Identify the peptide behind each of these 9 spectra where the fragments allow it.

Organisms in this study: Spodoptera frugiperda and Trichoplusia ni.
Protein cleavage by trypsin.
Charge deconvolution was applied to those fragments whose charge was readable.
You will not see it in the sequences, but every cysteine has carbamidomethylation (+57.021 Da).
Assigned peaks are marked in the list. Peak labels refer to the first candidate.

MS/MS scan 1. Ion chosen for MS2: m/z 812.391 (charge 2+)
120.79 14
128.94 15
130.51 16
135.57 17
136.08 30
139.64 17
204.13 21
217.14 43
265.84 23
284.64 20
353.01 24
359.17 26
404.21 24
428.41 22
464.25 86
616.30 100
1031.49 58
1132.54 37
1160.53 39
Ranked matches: no confident match

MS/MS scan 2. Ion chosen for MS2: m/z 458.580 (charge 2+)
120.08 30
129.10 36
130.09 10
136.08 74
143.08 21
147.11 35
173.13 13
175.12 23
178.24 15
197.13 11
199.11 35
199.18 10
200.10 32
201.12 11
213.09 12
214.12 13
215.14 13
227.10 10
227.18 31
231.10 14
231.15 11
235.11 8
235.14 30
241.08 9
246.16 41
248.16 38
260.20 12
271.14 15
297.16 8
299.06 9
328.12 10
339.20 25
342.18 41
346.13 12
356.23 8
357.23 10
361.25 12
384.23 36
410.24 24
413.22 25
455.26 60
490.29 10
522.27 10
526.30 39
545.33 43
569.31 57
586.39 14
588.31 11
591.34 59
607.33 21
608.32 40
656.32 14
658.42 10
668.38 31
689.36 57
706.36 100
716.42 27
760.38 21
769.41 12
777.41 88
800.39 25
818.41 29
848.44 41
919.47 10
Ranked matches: no confident match

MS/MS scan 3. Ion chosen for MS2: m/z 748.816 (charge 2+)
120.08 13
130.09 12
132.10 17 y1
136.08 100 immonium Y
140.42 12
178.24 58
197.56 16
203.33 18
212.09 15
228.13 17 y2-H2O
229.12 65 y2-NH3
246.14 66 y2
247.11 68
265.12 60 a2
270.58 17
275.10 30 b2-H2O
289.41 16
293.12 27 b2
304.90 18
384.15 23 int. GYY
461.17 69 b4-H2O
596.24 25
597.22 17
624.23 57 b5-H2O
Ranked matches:
1. EYEGYYIDSMNL [good, 90%]
PTMs: none; Cleavages seen: 3 of 11; Organism: Trichoplusia ni

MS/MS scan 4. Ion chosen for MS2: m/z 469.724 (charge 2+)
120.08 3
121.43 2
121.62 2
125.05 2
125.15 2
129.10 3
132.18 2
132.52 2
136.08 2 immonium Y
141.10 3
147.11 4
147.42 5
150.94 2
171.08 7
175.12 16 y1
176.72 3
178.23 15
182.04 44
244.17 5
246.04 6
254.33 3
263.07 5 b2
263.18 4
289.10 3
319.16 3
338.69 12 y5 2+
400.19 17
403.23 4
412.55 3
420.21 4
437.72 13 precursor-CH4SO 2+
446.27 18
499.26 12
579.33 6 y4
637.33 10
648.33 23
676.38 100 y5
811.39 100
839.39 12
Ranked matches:
1. DM[+15.9949]PYQLR [speculative, 35%]

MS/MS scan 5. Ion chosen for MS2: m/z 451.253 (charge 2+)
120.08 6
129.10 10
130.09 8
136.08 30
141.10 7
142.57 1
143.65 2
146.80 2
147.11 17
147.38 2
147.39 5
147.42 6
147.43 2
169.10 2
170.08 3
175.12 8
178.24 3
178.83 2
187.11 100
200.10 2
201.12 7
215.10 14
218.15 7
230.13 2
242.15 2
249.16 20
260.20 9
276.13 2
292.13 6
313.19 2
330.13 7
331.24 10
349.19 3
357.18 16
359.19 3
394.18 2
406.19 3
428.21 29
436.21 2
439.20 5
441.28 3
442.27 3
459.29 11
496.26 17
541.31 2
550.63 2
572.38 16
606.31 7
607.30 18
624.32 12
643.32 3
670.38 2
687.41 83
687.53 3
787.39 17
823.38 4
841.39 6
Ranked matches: none found

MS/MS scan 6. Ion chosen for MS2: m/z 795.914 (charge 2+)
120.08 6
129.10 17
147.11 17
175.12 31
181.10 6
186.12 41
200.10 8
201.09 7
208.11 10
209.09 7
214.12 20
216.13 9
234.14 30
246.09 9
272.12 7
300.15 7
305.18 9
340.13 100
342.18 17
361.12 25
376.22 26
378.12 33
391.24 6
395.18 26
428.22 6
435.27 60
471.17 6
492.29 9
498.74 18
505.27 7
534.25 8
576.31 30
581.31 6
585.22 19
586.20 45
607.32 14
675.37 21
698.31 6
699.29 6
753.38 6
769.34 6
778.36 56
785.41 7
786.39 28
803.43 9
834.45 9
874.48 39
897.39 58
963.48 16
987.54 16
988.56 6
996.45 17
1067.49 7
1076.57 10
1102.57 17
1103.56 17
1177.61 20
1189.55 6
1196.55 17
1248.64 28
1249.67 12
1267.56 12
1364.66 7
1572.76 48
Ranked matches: unassigned

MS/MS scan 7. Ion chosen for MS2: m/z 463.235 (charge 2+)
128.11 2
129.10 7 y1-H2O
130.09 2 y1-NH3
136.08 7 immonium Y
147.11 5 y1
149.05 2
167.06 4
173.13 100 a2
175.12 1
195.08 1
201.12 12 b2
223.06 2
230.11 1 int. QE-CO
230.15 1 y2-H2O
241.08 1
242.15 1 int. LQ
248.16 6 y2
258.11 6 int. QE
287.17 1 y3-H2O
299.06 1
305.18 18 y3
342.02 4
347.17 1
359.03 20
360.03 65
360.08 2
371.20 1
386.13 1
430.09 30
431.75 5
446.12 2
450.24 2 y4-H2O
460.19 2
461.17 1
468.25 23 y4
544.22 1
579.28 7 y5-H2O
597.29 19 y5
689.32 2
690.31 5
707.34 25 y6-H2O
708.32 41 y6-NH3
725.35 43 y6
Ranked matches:
1. SLQEYGTK [good, 95%]
PTMs: none; Cleavages seen: 6 of 7; Organism: Trichoplusia ni

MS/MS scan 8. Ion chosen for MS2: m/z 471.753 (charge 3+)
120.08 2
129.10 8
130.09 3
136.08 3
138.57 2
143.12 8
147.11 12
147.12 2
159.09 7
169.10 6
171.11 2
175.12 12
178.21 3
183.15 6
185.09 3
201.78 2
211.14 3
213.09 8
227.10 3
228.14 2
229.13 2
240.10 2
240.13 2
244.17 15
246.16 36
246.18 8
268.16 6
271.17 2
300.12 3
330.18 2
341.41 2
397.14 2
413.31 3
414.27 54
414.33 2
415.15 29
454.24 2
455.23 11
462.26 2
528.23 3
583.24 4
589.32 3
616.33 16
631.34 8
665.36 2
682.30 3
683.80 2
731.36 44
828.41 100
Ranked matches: unidentified

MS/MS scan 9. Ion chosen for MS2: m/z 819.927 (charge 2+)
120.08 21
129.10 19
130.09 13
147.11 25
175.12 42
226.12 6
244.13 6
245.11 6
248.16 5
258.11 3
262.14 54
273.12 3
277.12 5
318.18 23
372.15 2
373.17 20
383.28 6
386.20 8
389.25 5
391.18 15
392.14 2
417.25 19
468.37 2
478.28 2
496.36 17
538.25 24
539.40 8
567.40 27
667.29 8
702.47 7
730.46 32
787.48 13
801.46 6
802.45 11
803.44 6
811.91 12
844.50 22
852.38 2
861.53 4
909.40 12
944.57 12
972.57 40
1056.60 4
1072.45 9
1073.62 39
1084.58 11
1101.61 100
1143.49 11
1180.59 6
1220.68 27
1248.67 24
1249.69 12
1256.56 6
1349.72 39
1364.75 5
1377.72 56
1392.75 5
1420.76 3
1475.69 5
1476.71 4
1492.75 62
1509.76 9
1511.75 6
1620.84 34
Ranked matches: no reliable match